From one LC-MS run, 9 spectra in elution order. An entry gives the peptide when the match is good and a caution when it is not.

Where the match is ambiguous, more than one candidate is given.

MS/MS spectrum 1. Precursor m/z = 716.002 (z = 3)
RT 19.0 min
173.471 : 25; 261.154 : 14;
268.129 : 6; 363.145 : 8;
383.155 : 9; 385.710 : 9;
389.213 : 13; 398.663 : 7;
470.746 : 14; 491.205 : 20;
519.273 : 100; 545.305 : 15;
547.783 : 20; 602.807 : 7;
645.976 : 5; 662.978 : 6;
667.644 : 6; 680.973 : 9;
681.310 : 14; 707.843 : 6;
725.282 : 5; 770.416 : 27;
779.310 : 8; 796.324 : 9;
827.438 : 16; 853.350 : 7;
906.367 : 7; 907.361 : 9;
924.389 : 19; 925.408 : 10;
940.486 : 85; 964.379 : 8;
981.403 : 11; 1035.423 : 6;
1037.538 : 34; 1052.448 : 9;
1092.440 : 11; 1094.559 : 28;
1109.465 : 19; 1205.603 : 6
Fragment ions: nothing assigned
Rank 1: none found

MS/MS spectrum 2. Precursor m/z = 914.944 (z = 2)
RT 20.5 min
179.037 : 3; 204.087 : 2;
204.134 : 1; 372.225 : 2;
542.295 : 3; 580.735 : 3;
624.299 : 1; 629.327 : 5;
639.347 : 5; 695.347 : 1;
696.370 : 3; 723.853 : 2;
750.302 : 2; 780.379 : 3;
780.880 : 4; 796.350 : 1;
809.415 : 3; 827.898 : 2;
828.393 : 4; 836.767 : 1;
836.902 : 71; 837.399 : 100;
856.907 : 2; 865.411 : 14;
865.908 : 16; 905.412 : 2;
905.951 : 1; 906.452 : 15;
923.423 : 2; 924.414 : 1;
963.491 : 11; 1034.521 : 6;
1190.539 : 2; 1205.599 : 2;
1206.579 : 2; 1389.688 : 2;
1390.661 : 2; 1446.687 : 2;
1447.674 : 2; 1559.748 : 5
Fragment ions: nothing assigned
Rank 1: unassigned

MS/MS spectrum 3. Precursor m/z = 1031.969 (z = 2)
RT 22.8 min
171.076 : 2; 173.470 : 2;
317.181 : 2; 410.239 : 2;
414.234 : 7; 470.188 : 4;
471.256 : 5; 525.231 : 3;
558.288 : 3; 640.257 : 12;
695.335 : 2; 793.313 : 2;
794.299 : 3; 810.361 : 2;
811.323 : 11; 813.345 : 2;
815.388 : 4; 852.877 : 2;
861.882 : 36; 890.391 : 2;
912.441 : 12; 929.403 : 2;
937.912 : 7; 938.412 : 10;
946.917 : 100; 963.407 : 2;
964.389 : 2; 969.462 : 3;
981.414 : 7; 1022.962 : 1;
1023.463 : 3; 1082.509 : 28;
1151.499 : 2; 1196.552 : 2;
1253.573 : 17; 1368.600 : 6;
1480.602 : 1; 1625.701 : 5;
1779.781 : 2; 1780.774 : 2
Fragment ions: nothing assigned
Rank 1: unidentified

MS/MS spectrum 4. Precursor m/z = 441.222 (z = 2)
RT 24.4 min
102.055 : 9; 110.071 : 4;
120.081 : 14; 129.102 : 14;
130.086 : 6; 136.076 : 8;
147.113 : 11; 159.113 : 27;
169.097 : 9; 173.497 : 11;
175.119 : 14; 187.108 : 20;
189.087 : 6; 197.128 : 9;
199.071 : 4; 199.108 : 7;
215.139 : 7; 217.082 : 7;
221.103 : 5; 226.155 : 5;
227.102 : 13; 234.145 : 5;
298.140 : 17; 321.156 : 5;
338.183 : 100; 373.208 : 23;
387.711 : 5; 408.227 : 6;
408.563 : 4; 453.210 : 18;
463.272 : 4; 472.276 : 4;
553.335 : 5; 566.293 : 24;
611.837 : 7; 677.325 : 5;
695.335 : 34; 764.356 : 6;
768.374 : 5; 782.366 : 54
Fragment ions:
ion	m/z
y1	175.119
y2	338.183
y3	453.210
y4	566.293
y5	695.335
y6	782.366
b2	187.108
y2-NH3	321.156
y5-H2O	677.325
y6-H2O	764.356
b2-H2O	169.097
b3-H2O	298.140
a2	159.113
SE-CO internal	189.087
SE-H2O internal	199.071
SE internal	217.082
immonium E	102.055
immonium Y	136.076
Rank 1: VSEIDYR
Posterior probability: 99%
Close rivals: none in contention
Chemical formula: C38H60N10O14 | Calculated monoisotopic mass: 880.4290 Da

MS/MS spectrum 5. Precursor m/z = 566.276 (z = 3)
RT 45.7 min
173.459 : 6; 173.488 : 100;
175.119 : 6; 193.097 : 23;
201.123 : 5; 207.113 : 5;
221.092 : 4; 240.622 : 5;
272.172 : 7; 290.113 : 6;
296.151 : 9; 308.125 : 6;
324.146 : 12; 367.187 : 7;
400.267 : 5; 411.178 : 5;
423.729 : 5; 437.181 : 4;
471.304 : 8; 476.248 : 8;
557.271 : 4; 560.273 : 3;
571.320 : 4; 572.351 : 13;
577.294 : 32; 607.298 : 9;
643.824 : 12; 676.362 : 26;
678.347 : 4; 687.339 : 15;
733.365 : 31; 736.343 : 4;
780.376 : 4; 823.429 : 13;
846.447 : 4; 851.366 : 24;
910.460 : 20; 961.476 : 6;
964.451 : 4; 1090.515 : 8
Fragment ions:
ion	m/z
y1	175.119
y2	272.172
y3	400.267
y4	471.304
y5	572.351
y6	733.365
y6²⁺	367.187
y7	846.447
y7²⁺	423.729
y8	961.476
y9	1090.515
y11²⁺	643.824
y12²⁺	687.339
y13²⁺	780.376
b2	324.146
b3	411.178
b5	607.298
b6	736.343
b7	851.366
b8	964.451
a2	296.151
prec-H2O³⁺	560.273
Rank 1: HWSPVEDIC(+58.01)TAKPR
Posterior probability: 99%
Close rivals: none in contention
Chemical formula: C74H113N21O23S | Calculated monoisotopic mass: 1695.8039 Da
Likely interfering peptide: GYSFVTTAER [z=2] - b2 221.092, b3 308.125, y4 476.248, y5 577.294, y6 676.362, y7 823.429, y8 910.460

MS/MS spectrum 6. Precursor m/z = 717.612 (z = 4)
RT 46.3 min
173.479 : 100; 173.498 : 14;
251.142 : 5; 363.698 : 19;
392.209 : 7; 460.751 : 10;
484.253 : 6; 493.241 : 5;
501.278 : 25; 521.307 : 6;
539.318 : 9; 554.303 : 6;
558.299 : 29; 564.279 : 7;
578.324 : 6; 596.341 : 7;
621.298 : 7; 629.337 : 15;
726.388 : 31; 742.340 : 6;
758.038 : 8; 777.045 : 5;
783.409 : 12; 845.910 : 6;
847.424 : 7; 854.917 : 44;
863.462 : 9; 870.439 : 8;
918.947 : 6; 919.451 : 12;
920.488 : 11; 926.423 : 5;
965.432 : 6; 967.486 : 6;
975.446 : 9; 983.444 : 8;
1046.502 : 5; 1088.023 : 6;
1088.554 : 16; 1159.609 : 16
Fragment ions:
ion	m/z
y10	1159.609
y6-H2O	726.388
y6-H2O²⁺	363.698
Rank 1: (-17.03)-QVQQELQELEMQIQQLSSELQAQR
Posterior probability: 30%
Close rivals: none of these, 70%

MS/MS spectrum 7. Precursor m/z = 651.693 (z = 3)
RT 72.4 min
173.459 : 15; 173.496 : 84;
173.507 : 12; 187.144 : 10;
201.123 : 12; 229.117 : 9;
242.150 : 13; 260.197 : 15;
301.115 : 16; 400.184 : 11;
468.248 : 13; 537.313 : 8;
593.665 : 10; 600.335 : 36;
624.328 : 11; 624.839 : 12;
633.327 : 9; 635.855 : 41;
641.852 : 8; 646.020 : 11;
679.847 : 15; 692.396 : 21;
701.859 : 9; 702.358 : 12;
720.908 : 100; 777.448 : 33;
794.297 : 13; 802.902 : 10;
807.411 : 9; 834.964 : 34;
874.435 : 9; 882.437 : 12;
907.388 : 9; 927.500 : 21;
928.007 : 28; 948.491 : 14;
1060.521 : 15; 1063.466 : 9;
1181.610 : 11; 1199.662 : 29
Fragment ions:
ion	m/z
y2	260.197
y10	1199.662
y10²⁺	600.335
y11²⁺	635.855
y12²⁺	692.396
y13²⁺	720.908
y14²⁺	777.448
y15²⁺	834.964
y17²⁺	927.500
b4	400.184
prec-NH3³⁺	646.020
TV internal	201.123
DL internal	229.117
GIA internal	242.150
GQD internal	301.115
y17²⁺ isotope	928.007
Rank 1: VGQDLGIAPTVIRDEELK
Posterior probability: 90%
Close rivals: none in contention
Chemical formula: C85H145N23O29 | Calculated monoisotopic mass: 1952.0579 Da

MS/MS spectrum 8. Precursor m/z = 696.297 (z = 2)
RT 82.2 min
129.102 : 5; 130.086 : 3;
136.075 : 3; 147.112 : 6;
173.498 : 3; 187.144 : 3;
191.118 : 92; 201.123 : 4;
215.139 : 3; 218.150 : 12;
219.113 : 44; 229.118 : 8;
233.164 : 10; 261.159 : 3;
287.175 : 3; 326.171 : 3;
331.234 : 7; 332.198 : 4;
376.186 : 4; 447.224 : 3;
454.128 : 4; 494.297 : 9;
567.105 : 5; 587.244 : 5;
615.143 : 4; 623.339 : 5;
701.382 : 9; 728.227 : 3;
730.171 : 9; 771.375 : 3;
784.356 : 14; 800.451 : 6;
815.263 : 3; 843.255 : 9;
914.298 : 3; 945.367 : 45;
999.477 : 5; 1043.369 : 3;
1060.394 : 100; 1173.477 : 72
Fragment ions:
ion	m/z
y1	147.112
y2	218.150
y3	331.234
y4	494.297
y5	623.339
y6	784.356
y7	945.367
y8	1060.394
y9	1173.477
y9²⁺	587.244
b2	219.113
b3	332.198
b4	447.224
y1-H2O	129.102
y1-NH3	130.086
y2-NH3	201.123
a2	191.118
LD internal	229.118
FL-CO internal	233.164
FL internal	261.159
FLD internal	376.186
C(+58.01)EY internal	454.128
DC(+58.01)C(+58.01)E internal	567.105
C(+58.01)C(+58.01)EY internal	615.143
immonium Y	136.075
Rank 1: AFLDC(+58.01)C(+58.01)EYIAK
Posterior probability: 99%
Close rivals: none in contention
Chemical formula: C61H90N12O21S2 | Calculated monoisotopic mass: 1390.5785 Da

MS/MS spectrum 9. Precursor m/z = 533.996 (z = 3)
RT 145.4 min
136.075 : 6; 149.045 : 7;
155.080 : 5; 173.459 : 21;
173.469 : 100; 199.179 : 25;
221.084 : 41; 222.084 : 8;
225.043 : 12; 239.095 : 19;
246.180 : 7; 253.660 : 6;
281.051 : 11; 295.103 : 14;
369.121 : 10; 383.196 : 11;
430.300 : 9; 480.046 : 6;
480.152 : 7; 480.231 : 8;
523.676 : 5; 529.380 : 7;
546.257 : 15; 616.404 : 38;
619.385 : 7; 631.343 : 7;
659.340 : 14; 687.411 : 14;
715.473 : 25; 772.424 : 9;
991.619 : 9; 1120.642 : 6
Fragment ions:
ion	m/z
y2	246.180
y4	430.300
y5	529.380
y6	616.404
y7	715.473
y9	991.619
y10	1120.642
y13²⁺	687.411
b7	772.424
a2	199.179
PGVE internal	383.196
PGVEY internal	546.257
PGVEYL internal	659.340
immonium Y	136.075
Rank 1: LLPGVEYLVSVIAVK
Posterior probability: 99%
Close rivals: none in contention
Chemical formula: C77H130N16O20 | Calculated monoisotopic mass: 1598.9647 Da

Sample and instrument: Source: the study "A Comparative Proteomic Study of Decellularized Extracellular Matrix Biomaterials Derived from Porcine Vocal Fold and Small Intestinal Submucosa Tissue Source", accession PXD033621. organism=Sus scrofa. The sample: material: vocal fold; treatment: native (not decellularized). The digestion used trypsin. Spectra from Orbitrap Fusion.